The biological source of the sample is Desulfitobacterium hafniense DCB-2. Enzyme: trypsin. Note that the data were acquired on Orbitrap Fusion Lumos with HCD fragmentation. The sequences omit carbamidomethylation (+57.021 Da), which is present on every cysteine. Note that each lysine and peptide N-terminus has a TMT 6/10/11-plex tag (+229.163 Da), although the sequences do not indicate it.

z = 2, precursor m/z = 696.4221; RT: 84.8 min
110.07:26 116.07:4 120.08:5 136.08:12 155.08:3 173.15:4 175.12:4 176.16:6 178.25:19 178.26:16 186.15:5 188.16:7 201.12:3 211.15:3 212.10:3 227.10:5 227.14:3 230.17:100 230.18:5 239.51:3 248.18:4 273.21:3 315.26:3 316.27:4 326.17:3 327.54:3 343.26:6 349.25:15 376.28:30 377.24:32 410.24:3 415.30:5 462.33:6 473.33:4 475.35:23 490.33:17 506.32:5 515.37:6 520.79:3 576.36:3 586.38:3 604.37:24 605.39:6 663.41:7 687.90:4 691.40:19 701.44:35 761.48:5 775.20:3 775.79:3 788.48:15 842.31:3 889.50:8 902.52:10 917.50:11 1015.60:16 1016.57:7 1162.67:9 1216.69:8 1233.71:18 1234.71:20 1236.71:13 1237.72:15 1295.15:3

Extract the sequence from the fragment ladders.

The precursor at m/z 696.4221, charge 2+, has a neutral mass of 1390.830 Da.

y ladder as read from the C-terminus, with water plus a proton (19.018) as the base:
y1 376.28: +357.26 = K(+229.16)
y2 475.35: +99.07 = V
y4 701.44: +226.09 = a gap, perhaps E + P
y5 788.48: +87.04 = S
y6 902.52: +114.04 = N
y7 1015.60: +113.08 = L/I
What remains between the final y ion and the whole peptide (MH+)? 376.24 = F with the terminal +229.16

Start at 1.007 (a proton) and follow the b series from the N-terminus:
b1 377.24: +376.23 = F with the terminal +229.16
b2 490.33: +113.09 = L/I
b3 604.37: +114.04 = N
b4 691.40: +87.03 = S
b6 917.50: +226.10 = a gap, perhaps E + P
b7 1016.57: +99.07 = V
From the last b ion to the whole peptide (MH+, less water): 357.26 = K(+229.16)

Combined: FLNS(226.10 Da)VK. These steps give only the mass of each gap. Leu and Ile weigh the same, so both are written L.

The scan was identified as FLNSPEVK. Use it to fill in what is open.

226.10 = PE (calculated 226.095)
The peptide's calculated mass is 1390.823 Da.

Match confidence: 0.99
Peaks accounted for:
376.28 → y1
475.35 → y2
701.44 → y4
788.48 → y5
902.52 → y6
1015.60 → y7
377.24 → b1
490.33 → b2
604.37 → b3
691.40 → b4
917.50 → b6
1016.57 → b7
586.38 → y3-H2O
349.25 → a1
462.33 → a2
663.41 → a4
889.50 → a6
687.90 → precursor-NH3²⁺
227.10 → internal PE
326.17 → internal PEV
120.08 → Imm-F
230.17 → tag ion